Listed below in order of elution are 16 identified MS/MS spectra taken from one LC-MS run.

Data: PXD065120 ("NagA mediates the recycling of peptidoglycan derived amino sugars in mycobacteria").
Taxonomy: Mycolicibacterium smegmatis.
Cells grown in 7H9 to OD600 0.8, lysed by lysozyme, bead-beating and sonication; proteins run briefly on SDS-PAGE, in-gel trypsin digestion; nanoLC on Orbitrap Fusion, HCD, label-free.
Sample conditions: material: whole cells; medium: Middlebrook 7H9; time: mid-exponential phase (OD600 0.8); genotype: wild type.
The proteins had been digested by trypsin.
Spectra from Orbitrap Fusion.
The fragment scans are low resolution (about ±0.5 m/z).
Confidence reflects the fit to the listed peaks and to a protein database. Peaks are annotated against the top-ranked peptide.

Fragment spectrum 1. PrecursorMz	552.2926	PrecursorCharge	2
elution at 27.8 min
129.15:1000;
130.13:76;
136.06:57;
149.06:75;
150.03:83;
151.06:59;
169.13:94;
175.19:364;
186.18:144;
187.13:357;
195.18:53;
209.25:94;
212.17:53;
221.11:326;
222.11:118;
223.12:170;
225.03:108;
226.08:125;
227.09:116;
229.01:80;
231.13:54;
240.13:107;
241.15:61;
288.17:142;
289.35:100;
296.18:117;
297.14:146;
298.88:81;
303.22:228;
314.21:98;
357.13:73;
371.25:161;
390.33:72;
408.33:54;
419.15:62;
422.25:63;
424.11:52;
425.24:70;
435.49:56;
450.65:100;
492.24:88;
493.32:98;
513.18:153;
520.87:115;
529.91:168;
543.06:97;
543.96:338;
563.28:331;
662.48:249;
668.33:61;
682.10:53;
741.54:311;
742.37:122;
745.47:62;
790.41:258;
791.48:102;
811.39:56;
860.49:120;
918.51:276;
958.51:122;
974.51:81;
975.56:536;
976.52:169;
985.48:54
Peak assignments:
m/z 175.19: y(1)
m/z 492.24: y(3)
m/z 563.28: y(4)
m/z 662.48: y(5)
m/z 790.41: y(6)
m/z 918.51: y(7)
m/z 975.56: y(8)
m/z 186.18: b(2)
m/z 314.21: b(3)
m/z 288.17: y(2)-18
m/z 958.51: y(8)-17
m/z 169.13: b(2)-17
m/z 296.18: b(3)-18
m/z 297.14: b(3)-17
m/z 425.24: b(4)-17
m/z 791.48: y(6) iso1
m/z 976.52: y(8) iso1
Proposed sequence: KGQQVAWMR
Match confidence: high
Modifications: none
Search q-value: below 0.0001
Protein match: Large ribosomal subunit assembly factor BipA (typA, I7G6X1)

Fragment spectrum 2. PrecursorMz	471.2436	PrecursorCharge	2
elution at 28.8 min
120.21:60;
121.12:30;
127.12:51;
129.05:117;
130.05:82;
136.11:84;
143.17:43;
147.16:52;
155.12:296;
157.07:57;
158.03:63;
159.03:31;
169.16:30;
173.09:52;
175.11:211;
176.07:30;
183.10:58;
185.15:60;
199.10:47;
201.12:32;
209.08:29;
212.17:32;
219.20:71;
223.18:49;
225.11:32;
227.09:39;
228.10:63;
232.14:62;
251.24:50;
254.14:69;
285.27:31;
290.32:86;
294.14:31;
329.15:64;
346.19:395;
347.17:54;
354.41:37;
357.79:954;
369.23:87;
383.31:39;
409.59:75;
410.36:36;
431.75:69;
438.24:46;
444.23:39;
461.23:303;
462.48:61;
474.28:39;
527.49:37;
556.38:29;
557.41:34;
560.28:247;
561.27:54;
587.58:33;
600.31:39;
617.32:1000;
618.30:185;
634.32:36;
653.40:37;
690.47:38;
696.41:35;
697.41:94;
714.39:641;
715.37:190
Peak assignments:
m/z 175.11: y(1)
m/z 232.14: y(2)
m/z 346.19: y(3)
m/z 461.23: y(4)
m/z 560.28: y(5)
m/z 617.32: y(6)
m/z 714.39: y(7)
m/z 357.79: y(7)(2+)
m/z 228.10: b(3)
m/z 157.07: y(1)-18
m/z 329.15: y(3)-17
m/z 444.23: y(4)-17
m/z 600.31: y(6)-17
m/z 696.41: y(7)-18
m/z 697.41: y(7)-17
m/z 561.27: y(5) iso1
m/z 618.30: y(6) iso1
m/z 715.37: y(7) iso1
Proposed sequence: GGLPGVDNGR
Match confidence: high
Modifications: none
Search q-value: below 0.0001
Protein match: acyl-CoA oxidase (MSMEG_4474, A0R0Q9)

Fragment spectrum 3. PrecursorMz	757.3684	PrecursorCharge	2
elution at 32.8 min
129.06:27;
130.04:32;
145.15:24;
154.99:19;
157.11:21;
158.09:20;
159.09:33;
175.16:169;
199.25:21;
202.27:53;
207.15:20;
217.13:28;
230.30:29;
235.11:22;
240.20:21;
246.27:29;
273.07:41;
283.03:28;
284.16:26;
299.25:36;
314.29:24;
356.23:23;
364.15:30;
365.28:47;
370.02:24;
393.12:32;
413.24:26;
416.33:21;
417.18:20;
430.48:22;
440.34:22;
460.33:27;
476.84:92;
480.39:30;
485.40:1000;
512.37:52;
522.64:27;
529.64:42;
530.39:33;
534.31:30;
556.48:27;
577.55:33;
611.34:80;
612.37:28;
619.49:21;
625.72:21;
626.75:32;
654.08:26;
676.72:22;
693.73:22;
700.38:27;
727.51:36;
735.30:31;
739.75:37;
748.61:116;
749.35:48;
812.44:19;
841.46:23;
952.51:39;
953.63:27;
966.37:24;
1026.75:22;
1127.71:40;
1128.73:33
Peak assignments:
m/z 175.16: y(1)
m/z 246.27: y(2)
m/z 393.12: y(3)
m/z 485.40: y(7)(2+)
m/z 157.11: y(1)-18
m/z 512.37: y(4)-18
m/z 952.51: y(7)-17
m/z 154.99: b(2)-18
m/z 283.03: b(3)-18
m/z 413.24: b(4)-17
m/z 145.15: a(2)
m/z 748.61: precursor-18(2+)
m/z 159.09: immonium W
m/z 953.63: y(7)-17 iso1
Proposed sequence: ATQEDPWRHFAR
Match confidence: high
Modifications: none
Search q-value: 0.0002
Protein match: Small ribosomal subunit protein bS1 (rpsA, A0QYY6)

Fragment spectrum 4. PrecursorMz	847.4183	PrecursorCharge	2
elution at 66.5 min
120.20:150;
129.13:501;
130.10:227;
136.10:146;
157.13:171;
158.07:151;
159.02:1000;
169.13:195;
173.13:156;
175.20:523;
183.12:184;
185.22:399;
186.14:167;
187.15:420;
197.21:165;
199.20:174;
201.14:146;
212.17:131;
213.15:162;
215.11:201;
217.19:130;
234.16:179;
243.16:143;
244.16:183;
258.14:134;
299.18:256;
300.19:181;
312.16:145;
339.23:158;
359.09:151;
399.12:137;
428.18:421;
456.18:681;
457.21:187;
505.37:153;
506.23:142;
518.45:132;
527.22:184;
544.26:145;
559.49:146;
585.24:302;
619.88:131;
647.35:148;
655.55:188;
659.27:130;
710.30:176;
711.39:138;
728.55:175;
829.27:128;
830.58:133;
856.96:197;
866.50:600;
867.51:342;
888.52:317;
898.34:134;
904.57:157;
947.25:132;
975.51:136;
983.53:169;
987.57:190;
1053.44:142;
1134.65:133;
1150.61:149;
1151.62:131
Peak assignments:
m/z 175.20: y(1)
m/z 544.26: y(4)
m/z 659.27: y(5)
m/z 888.52: y(7)
m/z 987.57: y(8)
m/z 1134.65: y(9)
m/z 359.09: b(3)
m/z 1150.61: b(10)
m/z 157.13: y(1)-18
m/z 244.16: b(2)-18
m/z 456.18: b(4)-17
m/z 234.16: a(2)
m/z 120.20: immonium F
m/z 457.21: b(4)-17 iso1
m/z 1151.62: b(10) iso1
Proposed sequence: NFPNSFVQTDLQQR
Match confidence: high
Modifications: none
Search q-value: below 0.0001
Protein match: Isochorismatase hydrolase (MSMEG_4976, A0R239)

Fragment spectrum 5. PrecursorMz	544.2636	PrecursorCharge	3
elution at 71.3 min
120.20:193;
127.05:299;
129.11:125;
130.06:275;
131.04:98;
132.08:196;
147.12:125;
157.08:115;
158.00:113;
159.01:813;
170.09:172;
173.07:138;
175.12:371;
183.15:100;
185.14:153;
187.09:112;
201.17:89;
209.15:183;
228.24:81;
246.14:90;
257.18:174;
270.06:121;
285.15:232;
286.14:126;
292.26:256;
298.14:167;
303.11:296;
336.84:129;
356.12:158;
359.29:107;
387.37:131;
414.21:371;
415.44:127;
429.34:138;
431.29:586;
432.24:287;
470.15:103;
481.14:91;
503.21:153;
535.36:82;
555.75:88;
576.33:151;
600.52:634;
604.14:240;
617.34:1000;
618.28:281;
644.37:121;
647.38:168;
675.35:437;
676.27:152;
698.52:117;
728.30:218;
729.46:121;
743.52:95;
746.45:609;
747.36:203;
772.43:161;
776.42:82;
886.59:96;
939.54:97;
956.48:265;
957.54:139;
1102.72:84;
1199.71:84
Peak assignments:
m/z 175.12: y(1)
m/z 431.29: y(3)
m/z 617.34: y(4)
m/z 746.45: y(5)
m/z 956.48: y(7)
m/z 173.07: b(2)
m/z 675.35: b(6)
m/z 772.43: b(7)
m/z 600.52: b(10)(2+)
m/z 157.08: y(1)-18
m/z 285.15: y(2)-18
m/z 414.21: y(3)-17
m/z 120.20: immonium F
m/z 159.01: immonium W
m/z 618.28: y(4) iso1
m/z 676.27: b(6) iso1
m/z 747.36: y(5) iso1
m/z 957.54: y(7) iso1
Proposed sequence: GDFFHAPIEWQQR
Match confidence: high
Modifications: none
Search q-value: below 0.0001
Protein match: Mycothiol S-conjugate amidase (mca, A0R2W9)

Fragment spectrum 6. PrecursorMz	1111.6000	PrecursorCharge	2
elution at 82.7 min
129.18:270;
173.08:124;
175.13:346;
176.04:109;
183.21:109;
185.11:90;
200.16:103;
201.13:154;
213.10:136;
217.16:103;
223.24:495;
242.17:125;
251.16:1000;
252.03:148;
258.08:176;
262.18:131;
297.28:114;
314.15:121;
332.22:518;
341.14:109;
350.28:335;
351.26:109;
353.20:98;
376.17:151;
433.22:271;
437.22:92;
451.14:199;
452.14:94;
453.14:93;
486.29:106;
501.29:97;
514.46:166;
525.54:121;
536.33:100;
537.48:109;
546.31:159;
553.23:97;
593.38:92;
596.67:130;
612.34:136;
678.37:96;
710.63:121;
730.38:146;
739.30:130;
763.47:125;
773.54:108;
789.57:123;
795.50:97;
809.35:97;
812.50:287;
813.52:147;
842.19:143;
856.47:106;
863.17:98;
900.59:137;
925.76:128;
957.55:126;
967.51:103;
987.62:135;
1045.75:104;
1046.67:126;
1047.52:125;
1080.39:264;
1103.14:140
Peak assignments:
m/z 175.13: y(1)
m/z 812.50: y(8)
m/z 251.16: b(2)
m/z 350.28: b(3)
m/z 451.14: b(4)
m/z 678.37: b(7)
m/z 332.22: b(3)-18
m/z 433.22: b(4)-18
m/z 546.31: b(5)-18
m/z 773.54: b(8)-18
m/z 223.24: a(2)
m/z 536.33: a(5)
m/z 593.38: a(6)
m/z 763.47: a(8)
m/z 1046.67: y(10) or b(11)-17
m/z 351.26: b(3) iso1
m/z 813.52: y(8) iso1
Proposed sequence: HLVTIGGIGTNIFSPGPSEGIR
Match confidence: fairly high
Modifications: none
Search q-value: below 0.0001

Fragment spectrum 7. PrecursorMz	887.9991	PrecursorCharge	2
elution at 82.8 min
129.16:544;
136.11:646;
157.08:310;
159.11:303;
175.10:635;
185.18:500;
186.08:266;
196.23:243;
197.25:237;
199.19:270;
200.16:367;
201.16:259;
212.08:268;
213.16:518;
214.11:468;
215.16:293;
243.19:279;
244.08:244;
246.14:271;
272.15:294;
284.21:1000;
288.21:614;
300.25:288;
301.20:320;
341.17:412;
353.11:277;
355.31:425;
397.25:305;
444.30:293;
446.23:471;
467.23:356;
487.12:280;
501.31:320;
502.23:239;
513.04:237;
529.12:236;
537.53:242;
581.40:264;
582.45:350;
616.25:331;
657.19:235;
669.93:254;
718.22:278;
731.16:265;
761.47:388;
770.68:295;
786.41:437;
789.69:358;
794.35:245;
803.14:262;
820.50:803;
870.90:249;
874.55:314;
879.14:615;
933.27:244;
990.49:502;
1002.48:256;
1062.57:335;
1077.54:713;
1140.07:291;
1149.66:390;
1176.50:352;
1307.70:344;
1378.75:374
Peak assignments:
m/z 175.10: y(1)
m/z 288.21: y(2)
m/z 761.47: y(7)
m/z 874.55: y(8)
m/z 1062.57: y(10)
m/z 1149.66: y(11)
m/z 1307.70: y(13)
m/z 1378.75: y(14)
m/z 213.16: b(2)
m/z 284.21: b(3)
m/z 397.25: b(4)
m/z 157.08: y(1)-18
m/z 185.18: a(2)
m/z 879.14: precursor-18(2+)
Proposed sequence: LVAIASASSTLGTVTDLR
Match confidence: high
Modifications: none
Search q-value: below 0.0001
Protein match: Aminotransferase/cysteine desulfurase (MSMEI_6196, I7GAN2)

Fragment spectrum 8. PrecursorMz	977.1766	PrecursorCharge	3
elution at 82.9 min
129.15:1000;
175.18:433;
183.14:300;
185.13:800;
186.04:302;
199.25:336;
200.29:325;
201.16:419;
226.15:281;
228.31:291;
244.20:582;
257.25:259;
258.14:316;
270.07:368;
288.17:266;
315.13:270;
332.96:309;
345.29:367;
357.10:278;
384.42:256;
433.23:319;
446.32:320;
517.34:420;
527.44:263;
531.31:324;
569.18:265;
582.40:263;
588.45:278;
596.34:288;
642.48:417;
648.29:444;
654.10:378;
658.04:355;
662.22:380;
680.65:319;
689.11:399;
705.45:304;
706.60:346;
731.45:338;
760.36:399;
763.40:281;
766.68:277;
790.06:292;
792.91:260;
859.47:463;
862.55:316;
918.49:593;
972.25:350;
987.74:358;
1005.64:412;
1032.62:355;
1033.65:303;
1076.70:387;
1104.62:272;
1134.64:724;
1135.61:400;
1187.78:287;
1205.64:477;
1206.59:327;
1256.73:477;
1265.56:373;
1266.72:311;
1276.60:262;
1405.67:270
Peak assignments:
m/z 244.20: y(2)
m/z 345.29: y(3)
m/z 446.32: y(4)
m/z 517.34: y(5)
m/z 588.45: y(6)
m/z 760.36: y(8)
m/z 918.49: y(10)
m/z 1005.64: y(11)
m/z 1134.64: y(12)
m/z 1205.64: y(13)
m/z 1405.67: y(15)
m/z 859.47: y(26)(3+)
m/z 706.60: b(13)(2+)
m/z 129.15: y(1)-18
m/z 226.15: y(2)-18
m/z 763.40: b(14)(2+) or b(7)-17
m/z 1135.61: y(12) iso1
m/z 1206.59: y(13) iso1
Proposed sequence: EPKPSKLDLFNAALAEAESGTTAAATTPK
Match confidence: high
Modifications: none
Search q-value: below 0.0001
Protein match: Small ribosomal subunit protein bS16 (rpsP, A0QV37)

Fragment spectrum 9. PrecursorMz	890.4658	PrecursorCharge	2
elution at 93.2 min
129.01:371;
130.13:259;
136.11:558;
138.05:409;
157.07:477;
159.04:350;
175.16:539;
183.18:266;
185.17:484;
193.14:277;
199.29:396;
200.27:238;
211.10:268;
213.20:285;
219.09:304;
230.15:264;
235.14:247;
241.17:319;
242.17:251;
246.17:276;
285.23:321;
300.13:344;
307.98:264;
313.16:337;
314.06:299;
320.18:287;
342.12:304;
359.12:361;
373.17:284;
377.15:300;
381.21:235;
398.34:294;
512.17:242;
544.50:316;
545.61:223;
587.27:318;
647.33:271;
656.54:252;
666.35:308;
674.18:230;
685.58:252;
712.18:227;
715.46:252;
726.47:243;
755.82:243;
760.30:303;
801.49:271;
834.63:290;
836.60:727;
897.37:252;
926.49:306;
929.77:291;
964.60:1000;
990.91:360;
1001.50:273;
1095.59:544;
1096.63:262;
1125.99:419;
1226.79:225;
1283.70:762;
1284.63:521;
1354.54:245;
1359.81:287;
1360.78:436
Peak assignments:
m/z 175.16: y(1)
m/z 246.17: y(2)
m/z 666.35: y(6)
m/z 836.60: y(8)
m/z 964.60: y(10)
m/z 1095.59: y(11)
m/z 1226.79: y(12)
m/z 1283.70: y(13)
m/z 157.07: b(2)
m/z 685.58: b(8)
m/z 1001.50: b(12)
m/z 926.49: b(11)-18
m/z 129.01: a(2)
m/z 398.34: a(5)
m/z 136.11: immonium Y
m/z 1284.63: y(13) iso1
Proposed sequence: VGVLGAGMMGAGIAYVSAR
Match confidence: high
Modifications: none
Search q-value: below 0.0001
Protein match: 3-hydroxyacyl-CoA dehydrogenase (MSMEG_5720, A0R465)

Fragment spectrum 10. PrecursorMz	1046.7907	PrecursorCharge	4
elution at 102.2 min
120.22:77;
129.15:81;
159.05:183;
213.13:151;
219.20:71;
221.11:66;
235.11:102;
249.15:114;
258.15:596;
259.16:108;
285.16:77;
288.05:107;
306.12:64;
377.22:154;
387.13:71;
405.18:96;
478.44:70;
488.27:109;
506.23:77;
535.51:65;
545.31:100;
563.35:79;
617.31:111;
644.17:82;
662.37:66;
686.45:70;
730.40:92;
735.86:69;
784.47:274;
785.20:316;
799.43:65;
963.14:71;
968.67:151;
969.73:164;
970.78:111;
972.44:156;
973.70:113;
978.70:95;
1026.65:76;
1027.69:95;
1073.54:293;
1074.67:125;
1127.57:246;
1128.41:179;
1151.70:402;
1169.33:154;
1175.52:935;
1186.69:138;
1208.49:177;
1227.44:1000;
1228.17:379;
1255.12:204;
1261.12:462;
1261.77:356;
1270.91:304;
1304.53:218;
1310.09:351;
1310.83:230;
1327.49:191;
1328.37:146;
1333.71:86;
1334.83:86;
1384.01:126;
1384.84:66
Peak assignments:
m/z 617.31: y(6)
m/z 730.40: y(7)
m/z 972.44: y(10)
m/z 1073.54: y(11)
m/z 1186.69: y(12)
m/z 1333.71: y(13)
m/z 735.86: y(14)(2+)
m/z 969.73: y(18)(2+)
m/z 1227.44: y(23)(2+)
m/z 1270.91: y(24)(2+)
m/z 1327.49: y(25)(2+)
m/z 1384.01: y(26)(2+)
m/z 968.67: y(27)(3+)
m/z 1151.70: y(32)(3+)
m/z 1261.12: y(36)(3+)
m/z 1310.09: y(37)(3+)
m/z 159.05: b(2)
m/z 258.15: b(3)
m/z 405.18: b(4)
m/z 506.23: b(5)
m/z 563.35: b(6)
m/z 662.37: b(7)
m/z 1228.17: b(35)(3+)
m/z 1261.77: y(24)-18(2+)
m/z 387.13: b(4)-18
m/z 488.27: b(5)-18
m/z 545.31: b(6)-18
m/z 377.22: a(4)
m/z 784.47: y(15)(2+) or y(8)-17
m/z 1127.57: y(21)(2+) or y(31)(3+)
m/z 120.22: immonium F
m/z 1074.67: y(11) iso1
m/z 1334.83: y(13) iso1
Proposed sequence: TGVFTGVAANEYAHLLSAESIDKIEPHFITGNALNAISGR
Match confidence: high
Modifications: none
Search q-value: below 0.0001
Protein match: Polyketide synthase (pks, Q3L885)

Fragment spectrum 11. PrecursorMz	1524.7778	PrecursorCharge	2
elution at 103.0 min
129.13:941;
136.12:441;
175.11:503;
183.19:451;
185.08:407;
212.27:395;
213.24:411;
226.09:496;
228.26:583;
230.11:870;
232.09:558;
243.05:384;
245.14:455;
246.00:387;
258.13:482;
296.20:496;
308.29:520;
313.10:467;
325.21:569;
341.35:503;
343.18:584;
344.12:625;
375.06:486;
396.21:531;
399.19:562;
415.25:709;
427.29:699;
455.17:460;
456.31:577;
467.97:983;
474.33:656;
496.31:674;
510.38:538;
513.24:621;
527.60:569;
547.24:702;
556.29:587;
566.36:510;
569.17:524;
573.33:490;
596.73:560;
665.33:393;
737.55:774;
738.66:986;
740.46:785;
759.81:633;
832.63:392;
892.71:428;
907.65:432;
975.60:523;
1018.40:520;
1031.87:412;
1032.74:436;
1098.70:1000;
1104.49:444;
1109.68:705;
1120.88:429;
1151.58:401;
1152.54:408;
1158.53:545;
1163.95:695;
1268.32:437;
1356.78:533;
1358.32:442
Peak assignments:
m/z 175.11: y(1)
m/z 232.09: y(2)
m/z 474.33: y(4)
m/z 573.33: y(5)
m/z 1356.78: y(13)
m/z 230.11: b(2)
m/z 343.18: b(3)
m/z 456.31: b(4)
m/z 325.21: b(3)-18
Proposed sequence: QTLIALVDGTGLDEHESPGEATLQVIEGR
Match confidence: fairly high
Modifications: none
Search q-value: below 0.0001

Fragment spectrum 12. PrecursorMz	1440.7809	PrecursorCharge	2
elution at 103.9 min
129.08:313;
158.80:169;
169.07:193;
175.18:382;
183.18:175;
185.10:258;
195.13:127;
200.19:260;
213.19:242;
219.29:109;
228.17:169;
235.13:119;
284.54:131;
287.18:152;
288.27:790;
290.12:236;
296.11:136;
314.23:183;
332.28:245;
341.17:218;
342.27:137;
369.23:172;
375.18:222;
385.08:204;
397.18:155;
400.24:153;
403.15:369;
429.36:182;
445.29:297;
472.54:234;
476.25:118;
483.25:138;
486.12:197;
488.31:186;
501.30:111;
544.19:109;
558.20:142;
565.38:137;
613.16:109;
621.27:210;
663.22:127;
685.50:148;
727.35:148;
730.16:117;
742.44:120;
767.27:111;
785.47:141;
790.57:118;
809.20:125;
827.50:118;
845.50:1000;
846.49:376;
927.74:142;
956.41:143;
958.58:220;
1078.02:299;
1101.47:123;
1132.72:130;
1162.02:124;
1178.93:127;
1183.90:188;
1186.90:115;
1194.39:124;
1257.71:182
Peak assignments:
m/z 175.18: y(1)
m/z 288.27: y(2)
m/z 845.50: y(7)
m/z 958.58: y(8)
m/z 1257.71: y(11)
m/z 185.10: b(2)
m/z 332.28: b(3)
m/z 827.50: y(7)-18
m/z 314.23: b(3)-18
m/z 488.31: a(5)
m/z 403.15: y(3) or b(4)
m/z 846.49: y(7) iso1
Proposed sequence: IAFALPDKYFDKVDVTVIPPFTDLR
Match confidence: fairly high
Modifications: none
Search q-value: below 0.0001
Protein match: Triosephosphate isomerase (tpiA, A0QWW4)

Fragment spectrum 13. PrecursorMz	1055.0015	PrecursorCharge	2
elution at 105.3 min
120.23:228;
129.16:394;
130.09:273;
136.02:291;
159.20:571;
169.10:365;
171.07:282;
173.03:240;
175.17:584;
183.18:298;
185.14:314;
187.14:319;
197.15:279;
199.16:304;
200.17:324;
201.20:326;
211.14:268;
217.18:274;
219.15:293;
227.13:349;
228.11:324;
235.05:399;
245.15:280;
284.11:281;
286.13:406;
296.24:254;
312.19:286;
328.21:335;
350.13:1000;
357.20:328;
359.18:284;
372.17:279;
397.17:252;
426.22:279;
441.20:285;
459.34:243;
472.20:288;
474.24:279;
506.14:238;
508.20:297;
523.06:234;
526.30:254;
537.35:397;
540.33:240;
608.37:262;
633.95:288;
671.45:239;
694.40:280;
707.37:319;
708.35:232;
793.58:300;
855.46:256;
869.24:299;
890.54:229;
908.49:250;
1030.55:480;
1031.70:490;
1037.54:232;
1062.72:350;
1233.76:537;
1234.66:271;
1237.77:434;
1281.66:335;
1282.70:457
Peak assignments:
m/z 175.17: y(1)
m/z 537.35: y(5)
m/z 608.37: y(6)
m/z 707.37: y(7)
m/z 1030.55: y(10)
m/z 235.05: b(2)
m/z 350.13: b(3)
m/z 372.17: y(4)-18
m/z 217.18: b(2)-18
m/z 508.20: a(4)
m/z 120.23: immonium F
m/z 159.20: immonium W
Proposed sequence: SM(+15.99)DWPESTEPLIVAFASGR
Match confidence: fairly high
Modifications: oxidation on M2
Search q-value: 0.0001
Protein match: Choloylglycine hydrolase, putative (MSMEG_5454, A0R3F5)

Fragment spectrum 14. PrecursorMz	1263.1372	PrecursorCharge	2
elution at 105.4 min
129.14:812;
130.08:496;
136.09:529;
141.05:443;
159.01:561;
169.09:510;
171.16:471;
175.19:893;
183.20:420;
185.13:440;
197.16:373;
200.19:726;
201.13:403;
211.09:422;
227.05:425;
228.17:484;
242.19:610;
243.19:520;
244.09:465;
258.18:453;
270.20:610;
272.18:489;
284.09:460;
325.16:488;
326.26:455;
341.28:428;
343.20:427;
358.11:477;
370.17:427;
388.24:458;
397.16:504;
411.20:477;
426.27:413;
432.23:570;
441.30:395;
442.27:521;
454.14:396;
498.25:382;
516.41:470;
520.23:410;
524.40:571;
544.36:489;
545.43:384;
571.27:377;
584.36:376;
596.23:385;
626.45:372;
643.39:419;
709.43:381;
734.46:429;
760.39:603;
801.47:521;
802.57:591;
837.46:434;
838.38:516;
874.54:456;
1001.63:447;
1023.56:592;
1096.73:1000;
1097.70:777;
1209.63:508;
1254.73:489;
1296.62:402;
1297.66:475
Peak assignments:
m/z 175.19: y(1)
m/z 432.23: y(4)
m/z 837.46: y(7)
m/z 1023.56: y(8)
m/z 1209.63: y(9)
m/z 1296.62: y(10)
m/z 388.24: b(4)
m/z 760.39: b(8)
m/z 1001.63: b(10)
m/z 270.20: y(2)-18 or b(3)-17
m/z 136.09: immonium Y
m/z 159.01: immonium W
Proposed sequence: KTGTTAEALQLDSWWEYLSGIR
Match confidence: fairly high
Modifications: none
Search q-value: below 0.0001
Protein match: Acetolactate synthase (ilvB, I7FZV4)

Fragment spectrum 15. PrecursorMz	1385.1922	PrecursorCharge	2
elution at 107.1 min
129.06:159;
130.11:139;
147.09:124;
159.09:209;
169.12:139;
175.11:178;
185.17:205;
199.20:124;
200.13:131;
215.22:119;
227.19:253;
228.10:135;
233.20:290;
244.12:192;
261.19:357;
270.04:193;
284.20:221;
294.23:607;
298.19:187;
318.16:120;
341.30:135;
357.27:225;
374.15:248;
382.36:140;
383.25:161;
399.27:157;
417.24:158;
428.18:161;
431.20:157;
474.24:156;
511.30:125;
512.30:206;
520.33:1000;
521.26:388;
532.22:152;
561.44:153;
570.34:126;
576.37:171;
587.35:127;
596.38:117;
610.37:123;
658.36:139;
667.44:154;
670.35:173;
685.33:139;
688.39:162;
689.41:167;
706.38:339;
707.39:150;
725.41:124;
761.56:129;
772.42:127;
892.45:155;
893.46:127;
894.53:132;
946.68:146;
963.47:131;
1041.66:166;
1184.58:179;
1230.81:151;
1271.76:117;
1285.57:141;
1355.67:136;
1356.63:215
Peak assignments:
m/z 147.09: y(1)
m/z 294.23: y(2)
m/z 520.33: y(4)
m/z 706.38: y(5)
m/z 892.45: y(7)
m/z 963.47: y(8)
m/z 1355.67: y(12)
m/z 1041.66: y(19)(2+)
m/z 261.19: b(2)
m/z 374.15: b(3)
m/z 431.20: b(4)
m/z 587.35: b(6)
m/z 688.39: b(7)
m/z 129.06: y(1)-18
m/z 512.30: b(5)-18
m/z 670.35: b(7)-18
m/z 233.20: a(2)
m/z 159.09: immonium W
m/z 521.26: y(4) iso1
m/z 707.39: y(5) iso1
Proposed sequence: IFLGVGTGEALNEIATGYAGEWPEFK
Match confidence: fairly high
Modifications: none
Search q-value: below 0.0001
Protein match: F420-dependent glucose-6-phosphate dehydrogenase (fgd, A0QQJ4)

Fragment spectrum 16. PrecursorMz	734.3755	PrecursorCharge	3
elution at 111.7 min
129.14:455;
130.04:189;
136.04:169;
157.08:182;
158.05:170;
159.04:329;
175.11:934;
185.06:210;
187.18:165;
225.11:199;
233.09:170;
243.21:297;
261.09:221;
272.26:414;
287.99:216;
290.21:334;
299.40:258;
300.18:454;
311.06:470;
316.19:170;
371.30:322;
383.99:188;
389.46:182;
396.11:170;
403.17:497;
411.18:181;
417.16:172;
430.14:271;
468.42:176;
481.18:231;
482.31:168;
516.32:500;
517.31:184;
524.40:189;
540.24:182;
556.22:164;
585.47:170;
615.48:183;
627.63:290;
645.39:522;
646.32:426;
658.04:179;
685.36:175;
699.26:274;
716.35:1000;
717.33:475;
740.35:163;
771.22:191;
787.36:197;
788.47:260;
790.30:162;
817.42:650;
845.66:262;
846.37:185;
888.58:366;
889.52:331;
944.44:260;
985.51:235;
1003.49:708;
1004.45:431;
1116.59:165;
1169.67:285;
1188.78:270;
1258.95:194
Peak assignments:
m/z 175.11: y(1)
m/z 290.21: y(2)
m/z 403.17: y(3)
m/z 516.32: y(4)
m/z 645.39: y(5)
m/z 817.42: y(7)
m/z 888.58: y(8)
m/z 1003.49: y(9)
m/z 1116.59: y(10)
m/z 157.08: b(2)
m/z 417.16: b(4)
m/z 985.51: y(9)-18
m/z 1169.67: y(11)-18
m/z 585.47: y(11)-18(2+)
m/z 129.14: a(2)
m/z 787.36: a(8)
m/z 716.35: y(6) or b(7)
m/z 517.31: y(4) iso1
m/z 1004.45: y(9) iso1
Proposed sequence: GVMELEGVQAALDATAELLDR
Match confidence: high
Modifications: none
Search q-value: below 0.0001
Protein match: Isochorismatase hydrolase (MSMEG_4976, A0R239)